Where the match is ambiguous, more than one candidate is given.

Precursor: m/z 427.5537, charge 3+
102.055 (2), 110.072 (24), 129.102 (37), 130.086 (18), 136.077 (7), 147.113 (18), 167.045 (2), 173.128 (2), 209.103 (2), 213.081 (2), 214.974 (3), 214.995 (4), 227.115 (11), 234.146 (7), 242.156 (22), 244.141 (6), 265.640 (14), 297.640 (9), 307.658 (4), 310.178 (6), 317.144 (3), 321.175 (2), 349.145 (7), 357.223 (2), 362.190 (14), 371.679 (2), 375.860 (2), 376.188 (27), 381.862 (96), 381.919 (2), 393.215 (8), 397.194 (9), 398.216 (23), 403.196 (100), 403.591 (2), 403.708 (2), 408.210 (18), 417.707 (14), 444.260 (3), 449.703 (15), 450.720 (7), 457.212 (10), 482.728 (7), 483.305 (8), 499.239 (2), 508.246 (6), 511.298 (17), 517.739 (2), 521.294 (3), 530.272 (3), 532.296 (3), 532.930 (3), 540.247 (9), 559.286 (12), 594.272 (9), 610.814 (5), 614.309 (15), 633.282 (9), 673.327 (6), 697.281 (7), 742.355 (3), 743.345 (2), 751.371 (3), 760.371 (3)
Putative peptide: RTVSDNSLSSSK
How sure: 0.90
Chemical formula: C50H89N17O22
Monoisotopic mass: 1279.6368 Da
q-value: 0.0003
Protein's organism: Mus musculus
Observed mass: 1279.639 Da
Peak identities:
mz,ion
147.11,y1
234.15,y2
321.18,y3
408.21,y4
521.29,y5
357.22,b3
444.26,b4
559.29,b5
673.33,b6
760.37,b7
129.10,y1-H2O
130.09,y1-NH3
742.36,b7-H2O
743.35,b7-NH3
371.68,b7-H2O++

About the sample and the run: The sample derives from Mus musculus. Experimental condition: strain: C57BL/10J; extract: SDS lysate, MED FASP LysC and trypsin digest. Digested with trypsin. Acquired on Q Exactive HF with HCD.